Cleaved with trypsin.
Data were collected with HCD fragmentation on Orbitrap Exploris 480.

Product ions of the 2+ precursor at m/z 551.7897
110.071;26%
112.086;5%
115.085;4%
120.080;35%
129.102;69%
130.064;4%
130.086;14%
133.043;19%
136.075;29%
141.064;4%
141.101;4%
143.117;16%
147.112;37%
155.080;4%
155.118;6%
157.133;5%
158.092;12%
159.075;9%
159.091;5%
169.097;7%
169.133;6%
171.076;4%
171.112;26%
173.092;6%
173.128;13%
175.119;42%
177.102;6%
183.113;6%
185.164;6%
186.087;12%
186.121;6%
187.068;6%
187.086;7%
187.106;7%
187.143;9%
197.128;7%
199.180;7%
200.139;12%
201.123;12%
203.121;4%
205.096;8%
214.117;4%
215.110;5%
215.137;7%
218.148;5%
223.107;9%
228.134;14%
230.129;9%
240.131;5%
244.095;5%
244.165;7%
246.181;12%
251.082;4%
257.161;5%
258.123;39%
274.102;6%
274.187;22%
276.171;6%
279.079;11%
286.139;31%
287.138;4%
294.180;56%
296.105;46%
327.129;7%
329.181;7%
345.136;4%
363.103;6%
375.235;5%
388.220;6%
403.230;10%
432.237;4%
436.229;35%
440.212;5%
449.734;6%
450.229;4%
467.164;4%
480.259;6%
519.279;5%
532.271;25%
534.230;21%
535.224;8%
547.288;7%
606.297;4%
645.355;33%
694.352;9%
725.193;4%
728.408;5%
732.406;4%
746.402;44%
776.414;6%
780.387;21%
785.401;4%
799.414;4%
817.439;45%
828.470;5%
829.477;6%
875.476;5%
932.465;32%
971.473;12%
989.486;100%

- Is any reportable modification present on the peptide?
  Nope.

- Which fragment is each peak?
  y1 at 175.119, y2 at 274.187, y3 at 403.230, y4 at 532.271, y5 at 645.355, y6 at 746.402, y7 at 817.439, y8 at 932.465, y9 at 989.486, b2 at 171.112, b3 at 286.139, y1-NH3 at 158.092, y2-NH3 at 257.161, y9-H2O at 971.473, b5-H2O at 440.212, a2 at 143.117, R-NH3 immonium at 112.086

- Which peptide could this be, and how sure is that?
  1. IGDATLEEVR (prob. 0.99)

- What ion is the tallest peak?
  The signal at m/z 989.486 corresponds to y9, namely the last 9 residues (GDATLEEVR), charge 1+.

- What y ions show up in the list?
  y1, y2, y3, y4, y5, y6, y7, y8 and y9.

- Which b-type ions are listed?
  b2 and b3.

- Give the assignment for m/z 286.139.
  The peak at m/z 286.139 is the ion b3, which here means the first 3 residues (IGD), charge 1+.